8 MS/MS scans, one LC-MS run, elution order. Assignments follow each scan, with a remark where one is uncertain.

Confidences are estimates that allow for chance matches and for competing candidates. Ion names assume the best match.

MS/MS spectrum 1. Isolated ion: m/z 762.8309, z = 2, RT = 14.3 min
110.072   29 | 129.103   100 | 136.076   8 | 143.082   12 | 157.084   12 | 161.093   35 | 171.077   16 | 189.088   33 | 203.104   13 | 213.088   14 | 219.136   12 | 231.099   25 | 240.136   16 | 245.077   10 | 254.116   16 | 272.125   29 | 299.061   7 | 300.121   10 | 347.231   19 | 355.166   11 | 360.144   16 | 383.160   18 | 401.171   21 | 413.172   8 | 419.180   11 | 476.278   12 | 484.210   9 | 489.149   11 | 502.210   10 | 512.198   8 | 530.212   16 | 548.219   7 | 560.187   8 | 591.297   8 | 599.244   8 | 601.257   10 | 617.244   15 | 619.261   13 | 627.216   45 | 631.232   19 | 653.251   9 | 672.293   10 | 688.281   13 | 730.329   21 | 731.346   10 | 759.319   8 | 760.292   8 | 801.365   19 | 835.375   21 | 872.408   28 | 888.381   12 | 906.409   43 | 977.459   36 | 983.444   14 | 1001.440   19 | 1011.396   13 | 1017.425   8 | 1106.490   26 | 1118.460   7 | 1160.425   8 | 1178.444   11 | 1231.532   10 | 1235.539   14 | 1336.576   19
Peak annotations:
143.082,AA internal
161.093,a2+
171.077,b2-H2O+
189.088,b2+
203.104,TE-CO internal
213.088,TE-H2O internal
219.136,y2+
231.099,TE internal
245.077,DE internal
272.125,b3-H2O+
347.231,y3+
360.144,TEE internal
401.171,b4-H2O+
419.180,b4+
476.278,y4+
489.149,DEDE internal
530.212,b5-H2O+
548.219,b5+
591.297,y5+
601.257,b6-H2O+
619.261,b6+
672.293,b7-H2O+
835.375,y7+
906.409,y8+
977.459,y9+
1106.490,y10+
1160.425,b11-H2O+
1178.444,b11+
1235.539,y11+
1336.576,y12+
Rank 1: TSTEEAADEDEKIS
Estimated probability: 99%

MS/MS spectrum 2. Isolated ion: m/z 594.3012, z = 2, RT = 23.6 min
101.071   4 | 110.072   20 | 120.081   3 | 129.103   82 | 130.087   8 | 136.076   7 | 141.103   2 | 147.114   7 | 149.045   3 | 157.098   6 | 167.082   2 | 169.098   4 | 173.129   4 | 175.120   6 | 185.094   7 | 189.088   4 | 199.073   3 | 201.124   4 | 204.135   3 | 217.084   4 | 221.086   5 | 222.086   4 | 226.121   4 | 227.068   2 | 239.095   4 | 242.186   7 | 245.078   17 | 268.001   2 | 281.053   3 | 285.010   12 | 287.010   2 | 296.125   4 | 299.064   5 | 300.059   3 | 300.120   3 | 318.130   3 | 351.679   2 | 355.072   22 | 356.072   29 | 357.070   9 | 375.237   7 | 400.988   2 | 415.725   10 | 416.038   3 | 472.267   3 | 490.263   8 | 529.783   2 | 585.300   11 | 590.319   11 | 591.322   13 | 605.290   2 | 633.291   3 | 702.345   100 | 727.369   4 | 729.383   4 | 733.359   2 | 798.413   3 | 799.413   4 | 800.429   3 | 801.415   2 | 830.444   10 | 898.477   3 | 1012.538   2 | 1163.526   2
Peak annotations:
175.120,y1+
217.084,a2+
227.068,b2-H2O+
245.078,b2+
351.679,y6++
375.237,y3+
415.725,y7++
472.267,y8++
490.263,y4+
529.783,y9++
585.300,precursor-H2O++
605.290,y5+
702.345,y6+
830.444,y7+
Rank 1: EDLKPDDISR
Estimated probability: 99%

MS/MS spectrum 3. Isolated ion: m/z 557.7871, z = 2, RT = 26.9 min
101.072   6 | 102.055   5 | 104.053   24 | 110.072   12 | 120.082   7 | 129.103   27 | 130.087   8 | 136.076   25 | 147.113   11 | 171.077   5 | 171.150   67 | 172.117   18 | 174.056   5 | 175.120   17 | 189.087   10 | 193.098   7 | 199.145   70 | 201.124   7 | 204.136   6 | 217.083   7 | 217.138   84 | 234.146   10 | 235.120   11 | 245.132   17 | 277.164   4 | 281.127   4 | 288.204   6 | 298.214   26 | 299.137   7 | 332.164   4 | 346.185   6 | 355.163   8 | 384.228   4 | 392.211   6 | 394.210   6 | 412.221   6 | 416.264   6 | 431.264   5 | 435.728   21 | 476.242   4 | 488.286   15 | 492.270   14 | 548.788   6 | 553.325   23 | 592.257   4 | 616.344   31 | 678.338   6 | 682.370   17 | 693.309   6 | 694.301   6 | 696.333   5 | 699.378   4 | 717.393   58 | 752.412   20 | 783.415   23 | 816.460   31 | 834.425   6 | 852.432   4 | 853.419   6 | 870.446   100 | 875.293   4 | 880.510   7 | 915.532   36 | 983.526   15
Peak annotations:
101.072,immonium Q
102.055,immonium E
104.053,immonium M
110.072,immonium H
175.120,y1+
217.138,a2+
245.132,b2+
277.164,y4++
288.204,y2+
332.164,b3+
392.211,y6++
416.264,y3+
435.728,y7++
492.270,y8++
548.788,precursor-H2O++
553.325,y4+
682.370,y5+
783.415,y6+
852.432,y7-H2O+
853.419,y7-NH3+
870.446,y7+
983.526,y8+
Rank 1: MLSTEHQLR
Estimated probability: 99%

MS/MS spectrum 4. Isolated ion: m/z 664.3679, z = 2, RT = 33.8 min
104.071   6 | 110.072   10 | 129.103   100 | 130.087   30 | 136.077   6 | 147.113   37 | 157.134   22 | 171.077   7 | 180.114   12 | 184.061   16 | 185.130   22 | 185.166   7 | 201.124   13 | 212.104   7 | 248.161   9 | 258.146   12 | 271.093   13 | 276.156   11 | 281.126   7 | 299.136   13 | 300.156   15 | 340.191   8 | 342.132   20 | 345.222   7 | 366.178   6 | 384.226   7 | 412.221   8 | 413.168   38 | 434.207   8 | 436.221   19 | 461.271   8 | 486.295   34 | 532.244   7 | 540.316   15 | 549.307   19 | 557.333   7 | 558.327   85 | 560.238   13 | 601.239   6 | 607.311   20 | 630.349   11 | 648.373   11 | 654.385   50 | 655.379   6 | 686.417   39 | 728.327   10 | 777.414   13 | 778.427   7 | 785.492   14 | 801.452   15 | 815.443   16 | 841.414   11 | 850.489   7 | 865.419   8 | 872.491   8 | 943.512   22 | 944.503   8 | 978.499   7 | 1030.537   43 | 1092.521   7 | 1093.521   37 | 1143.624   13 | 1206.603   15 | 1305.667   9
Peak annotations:
157.134,a2+
185.130,b2+
345.222,y3+
655.379,precursor-H2O++
815.443,y7+
943.512,y8+
1030.537,y9+
1143.624,y10+
Rank 1: AIISQENVQGLR
Estimated probability: 75%

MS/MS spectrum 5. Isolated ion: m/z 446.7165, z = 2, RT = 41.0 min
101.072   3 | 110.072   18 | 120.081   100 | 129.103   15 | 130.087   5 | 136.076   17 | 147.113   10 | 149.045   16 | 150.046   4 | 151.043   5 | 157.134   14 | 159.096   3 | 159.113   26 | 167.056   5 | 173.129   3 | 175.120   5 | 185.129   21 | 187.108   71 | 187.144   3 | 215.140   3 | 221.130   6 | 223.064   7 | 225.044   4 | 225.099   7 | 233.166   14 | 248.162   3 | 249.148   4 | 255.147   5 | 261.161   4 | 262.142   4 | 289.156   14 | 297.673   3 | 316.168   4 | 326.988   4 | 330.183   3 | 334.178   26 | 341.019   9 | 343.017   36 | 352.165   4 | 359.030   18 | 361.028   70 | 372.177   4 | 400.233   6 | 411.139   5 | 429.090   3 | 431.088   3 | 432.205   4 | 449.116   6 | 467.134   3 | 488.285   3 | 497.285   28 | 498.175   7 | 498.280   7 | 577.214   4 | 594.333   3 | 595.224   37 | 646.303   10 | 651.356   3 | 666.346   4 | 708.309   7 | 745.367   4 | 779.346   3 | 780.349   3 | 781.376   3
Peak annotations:
129.103,y1-H2O+
130.087,y1-NH3+
147.113,y1+
157.134,a2+
185.129,b2+
262.142,y2+
411.139,y3+
498.175,y4+
577.214,y5-H2O+
595.224,y5+
708.309,y6+
779.346,y7+
Rank 1: IAIPSC[Methylthio]DK
Estimated probability: 99%

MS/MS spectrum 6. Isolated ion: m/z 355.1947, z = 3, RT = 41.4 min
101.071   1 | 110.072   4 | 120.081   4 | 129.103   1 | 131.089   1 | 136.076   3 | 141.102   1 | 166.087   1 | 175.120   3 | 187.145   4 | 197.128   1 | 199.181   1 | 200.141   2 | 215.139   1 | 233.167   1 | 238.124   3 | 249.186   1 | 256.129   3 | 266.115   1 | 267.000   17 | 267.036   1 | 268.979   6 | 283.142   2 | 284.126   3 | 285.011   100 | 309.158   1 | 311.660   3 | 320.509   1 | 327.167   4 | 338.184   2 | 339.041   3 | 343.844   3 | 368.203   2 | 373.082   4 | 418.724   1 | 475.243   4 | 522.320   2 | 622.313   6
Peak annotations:
110.072,immonium H
120.081,immonium F
136.076,immonium Y
175.120,y1+
200.141,a2+
238.124,y3++
311.660,y4++
338.184,y2+
368.203,y5++
418.724,y6++
475.243,y3+
622.313,y4+
Rank 1: NLTLFHYR
Estimated probability: 95%

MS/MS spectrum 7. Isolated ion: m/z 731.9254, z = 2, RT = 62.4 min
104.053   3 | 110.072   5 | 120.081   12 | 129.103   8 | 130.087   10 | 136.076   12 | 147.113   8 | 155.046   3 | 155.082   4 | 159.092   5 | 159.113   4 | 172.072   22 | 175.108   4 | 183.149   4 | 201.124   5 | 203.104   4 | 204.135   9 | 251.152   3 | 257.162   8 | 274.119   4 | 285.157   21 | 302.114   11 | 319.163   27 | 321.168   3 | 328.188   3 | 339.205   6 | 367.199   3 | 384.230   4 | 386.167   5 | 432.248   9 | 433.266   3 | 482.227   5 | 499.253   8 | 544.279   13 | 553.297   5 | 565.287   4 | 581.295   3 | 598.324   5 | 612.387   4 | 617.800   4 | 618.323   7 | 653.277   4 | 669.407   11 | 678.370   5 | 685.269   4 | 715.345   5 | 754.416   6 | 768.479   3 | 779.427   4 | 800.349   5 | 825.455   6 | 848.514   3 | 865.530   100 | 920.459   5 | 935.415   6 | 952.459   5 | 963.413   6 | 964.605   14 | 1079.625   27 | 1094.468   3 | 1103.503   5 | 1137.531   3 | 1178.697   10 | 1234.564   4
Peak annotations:
155.046,b2-NH3+
155.082,GP internal
172.072,b2+
257.162,a3+
285.157,b3+
328.188,IVD internal
367.199,b4-NH3+
384.230,b4+
433.266,y9++
482.227,b5-NH3+
499.253,b5+
581.295,b6-NH3+
598.324,b6+
612.387,y6+
669.407,y7+
768.479,y8+
848.514,y9-NH3+
865.530,y9+
964.605,y10+
1079.625,y11+
1178.697,y12+
Rank 1: GNIVDVPVGPGLLGR
Estimated probability: 99%

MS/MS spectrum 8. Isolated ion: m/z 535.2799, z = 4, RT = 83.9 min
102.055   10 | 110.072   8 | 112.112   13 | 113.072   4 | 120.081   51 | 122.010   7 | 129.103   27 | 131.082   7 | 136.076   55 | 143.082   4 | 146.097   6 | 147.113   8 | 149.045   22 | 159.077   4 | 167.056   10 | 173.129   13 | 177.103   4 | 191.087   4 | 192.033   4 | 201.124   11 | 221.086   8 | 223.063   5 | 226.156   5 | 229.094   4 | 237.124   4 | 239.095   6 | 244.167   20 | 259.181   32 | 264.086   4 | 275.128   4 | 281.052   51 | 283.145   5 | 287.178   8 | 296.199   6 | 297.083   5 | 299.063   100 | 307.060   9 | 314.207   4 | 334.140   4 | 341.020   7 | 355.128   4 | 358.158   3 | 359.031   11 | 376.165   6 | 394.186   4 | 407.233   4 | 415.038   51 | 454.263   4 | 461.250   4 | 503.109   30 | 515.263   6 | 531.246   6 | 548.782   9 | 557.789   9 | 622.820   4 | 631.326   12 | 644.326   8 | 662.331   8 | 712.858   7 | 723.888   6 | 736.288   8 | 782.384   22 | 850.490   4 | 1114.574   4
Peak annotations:
102.055,y1-H2O+
110.072,immonium H
120.081,immonium F
136.076,immonium Y
173.129,a2+
201.124,b2+
296.199,b3-H2O+
314.207,b3+
394.186,y3+
531.246,y4+
548.782,y9-H2O++
557.789,y9++
631.326,y10++
644.326,y5+
712.858,y11++
1114.574,y9+
Rank 1: ISLLGTEYFEDLLLHHHT
Estimated probability: 90%

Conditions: The sample was taken from Saccharomyces cerevisiae. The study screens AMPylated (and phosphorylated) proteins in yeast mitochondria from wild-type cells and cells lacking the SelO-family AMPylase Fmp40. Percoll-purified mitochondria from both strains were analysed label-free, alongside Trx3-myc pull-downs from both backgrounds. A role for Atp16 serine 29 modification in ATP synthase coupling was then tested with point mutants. Sample details: material: mitochondria; method: Orbitrap Exploris 480, DDA positive mode. The protein sample was treated with trypsin for digestion.